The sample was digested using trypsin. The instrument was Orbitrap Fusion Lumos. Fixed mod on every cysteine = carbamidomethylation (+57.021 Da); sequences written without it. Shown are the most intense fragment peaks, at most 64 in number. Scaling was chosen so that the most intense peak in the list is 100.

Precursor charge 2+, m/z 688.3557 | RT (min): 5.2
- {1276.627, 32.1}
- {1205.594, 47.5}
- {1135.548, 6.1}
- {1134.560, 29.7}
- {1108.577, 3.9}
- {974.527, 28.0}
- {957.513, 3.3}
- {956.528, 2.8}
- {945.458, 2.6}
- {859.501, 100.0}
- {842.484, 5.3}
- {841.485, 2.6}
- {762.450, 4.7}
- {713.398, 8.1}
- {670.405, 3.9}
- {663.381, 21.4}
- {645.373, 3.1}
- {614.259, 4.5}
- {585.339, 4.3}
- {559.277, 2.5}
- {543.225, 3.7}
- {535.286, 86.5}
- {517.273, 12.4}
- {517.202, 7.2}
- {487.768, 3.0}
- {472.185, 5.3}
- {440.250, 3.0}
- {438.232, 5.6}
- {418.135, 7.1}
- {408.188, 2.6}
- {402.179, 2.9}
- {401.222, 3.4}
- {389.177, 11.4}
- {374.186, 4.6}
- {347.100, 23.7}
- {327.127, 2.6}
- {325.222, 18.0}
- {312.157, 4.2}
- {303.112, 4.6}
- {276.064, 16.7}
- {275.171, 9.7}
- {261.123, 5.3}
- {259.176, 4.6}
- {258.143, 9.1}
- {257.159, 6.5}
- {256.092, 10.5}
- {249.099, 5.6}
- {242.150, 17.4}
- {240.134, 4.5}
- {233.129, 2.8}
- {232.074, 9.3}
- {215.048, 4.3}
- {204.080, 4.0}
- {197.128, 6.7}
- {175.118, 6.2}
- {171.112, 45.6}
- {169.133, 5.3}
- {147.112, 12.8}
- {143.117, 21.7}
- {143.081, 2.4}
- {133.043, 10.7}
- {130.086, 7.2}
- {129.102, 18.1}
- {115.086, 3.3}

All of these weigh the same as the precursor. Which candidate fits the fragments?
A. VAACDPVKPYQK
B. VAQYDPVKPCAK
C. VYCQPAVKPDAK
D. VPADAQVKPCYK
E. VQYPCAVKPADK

Answer: A, VAACDPVKPYQK. Series b and y, matched ions: 17 for A, 4 for B, 2 for C, 3 for D and 2 for E.

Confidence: almost certain, 99%
Annotated peaks: 147.112: y1, 275.171: y2, 438.232: y3, 535.286: y4, 663.381: y5, 762.450: y6, 859.501: y7, 974.527: y8, 487.768: y8++, 1134.560: y9, 1205.594: y10, 1276.627: y11, 171.112: b2, 242.150: b3, 402.179: b4, 517.202: b5, 614.259: b6, 129.102: y1-H2O, 130.086: y1-NH3, 257.159: y2-H2O, 258.143: y2-NH3, 517.273: y4-H2O, 143.117: a2, 374.186: a4, 115.086: internal-AA-CO, 143.081: internal-AA, 169.133: internal-PV-CO, 197.128: internal-PV, 204.080: internal-AC-CO, 232.074: internal-AC, 233.129: internal-PY-CO, 261.123: internal-PY, 276.064: internal-CD, 303.112: internal-AAC, 312.157: internal-DPV, 325.222: internal-PVK, 347.100: internal-ACD, 389.177: internal-PYQ, 418.135: internal-AACD, 440.250: internal-DPVK, 472.185: internal-CDPV, 585.339: internal-PVKPY, 713.398: internal-PVKPYQ, 133.043: Imm-C(cam)